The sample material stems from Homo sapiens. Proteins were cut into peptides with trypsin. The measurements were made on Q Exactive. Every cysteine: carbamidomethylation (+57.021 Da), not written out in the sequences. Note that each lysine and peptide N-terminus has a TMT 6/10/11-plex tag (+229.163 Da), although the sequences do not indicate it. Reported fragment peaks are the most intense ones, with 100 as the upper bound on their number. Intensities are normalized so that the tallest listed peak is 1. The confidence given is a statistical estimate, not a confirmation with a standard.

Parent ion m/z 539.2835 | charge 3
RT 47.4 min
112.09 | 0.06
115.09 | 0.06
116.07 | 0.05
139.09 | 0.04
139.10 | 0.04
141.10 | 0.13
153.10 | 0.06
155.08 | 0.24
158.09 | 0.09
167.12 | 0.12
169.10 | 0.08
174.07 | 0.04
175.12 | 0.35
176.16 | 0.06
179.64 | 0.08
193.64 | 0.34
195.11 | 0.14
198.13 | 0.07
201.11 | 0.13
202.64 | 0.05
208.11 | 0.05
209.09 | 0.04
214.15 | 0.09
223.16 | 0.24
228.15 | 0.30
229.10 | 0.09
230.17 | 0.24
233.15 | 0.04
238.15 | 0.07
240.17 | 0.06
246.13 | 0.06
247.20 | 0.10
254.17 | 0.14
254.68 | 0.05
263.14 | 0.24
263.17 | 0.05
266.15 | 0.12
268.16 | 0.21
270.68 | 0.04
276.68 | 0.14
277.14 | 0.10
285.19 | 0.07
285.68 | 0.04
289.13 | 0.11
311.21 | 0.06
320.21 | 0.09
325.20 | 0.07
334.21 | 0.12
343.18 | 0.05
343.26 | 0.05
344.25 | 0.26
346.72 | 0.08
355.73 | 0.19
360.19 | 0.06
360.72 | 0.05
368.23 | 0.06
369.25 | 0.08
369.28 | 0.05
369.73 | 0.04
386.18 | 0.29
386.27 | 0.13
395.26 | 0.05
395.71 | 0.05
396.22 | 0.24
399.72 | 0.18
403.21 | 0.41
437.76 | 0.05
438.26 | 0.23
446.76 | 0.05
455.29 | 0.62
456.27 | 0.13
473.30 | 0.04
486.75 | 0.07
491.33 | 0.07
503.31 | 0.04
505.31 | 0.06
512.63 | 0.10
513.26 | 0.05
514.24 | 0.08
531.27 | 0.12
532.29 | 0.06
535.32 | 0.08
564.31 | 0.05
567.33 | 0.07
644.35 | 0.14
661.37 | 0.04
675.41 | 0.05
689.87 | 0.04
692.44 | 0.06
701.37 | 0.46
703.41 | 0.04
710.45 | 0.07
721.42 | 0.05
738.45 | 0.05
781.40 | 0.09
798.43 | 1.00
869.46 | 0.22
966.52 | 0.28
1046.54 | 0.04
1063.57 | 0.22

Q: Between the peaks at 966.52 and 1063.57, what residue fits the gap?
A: The spacing of 97.05 matches proline (P), whose residue mass is 97.05.

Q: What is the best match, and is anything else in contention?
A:
#1 RS(ph)PPAPGLQPMR, probability 99%

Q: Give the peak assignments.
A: 112.09 = immonium R-NH3; 141.10 = internal PA-CO; 155.08 = internal PG; 158.09 = y1-NH3; 167.12 = internal PP-CO; 169.10 = internal PA; 175.12 = y1; 193.64 = b1++; 195.11 = internal PP; 201.11 = internal PM-CO; 228.15 = b2-H3PO4++; 229.10 = internal PM; 230.17 = cleaved tag; 266.15 = internal PPA; 268.16 = internal PGL; 276.68 = b3-H3PO4++; 277.14 = b2++; 289.13 = y2-NH3; 325.20 = b4-H3PO4++; 360.72 = b5-H3PO4++; 386.18 = y3-NH3; 386.27 = b1; 396.22 = internal PGLQ; 399.72 = y7++; 403.21 = y3; 437.76 = b7-H3PO4++; 455.29 = b2-H3PO4; 486.75 = b7++; 513.26 = y4-H2O; 514.24 = y4-NH3; 531.27 = y4; 532.29 = y10++; 564.31 = internal PAPGLQ; 644.35 = y5; 701.37 = y6; 781.40 = y7-NH3; 798.43 = y7; 869.46 = y8; 966.52 = y9; 1046.54 = y10-NH3; 1063.57 = y10

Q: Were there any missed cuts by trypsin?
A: Missed cleavages: 1; C-terminal to R1.

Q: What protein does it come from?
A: Fos-related antigen 2 (FOSL2, P15408), residues 199 to 210.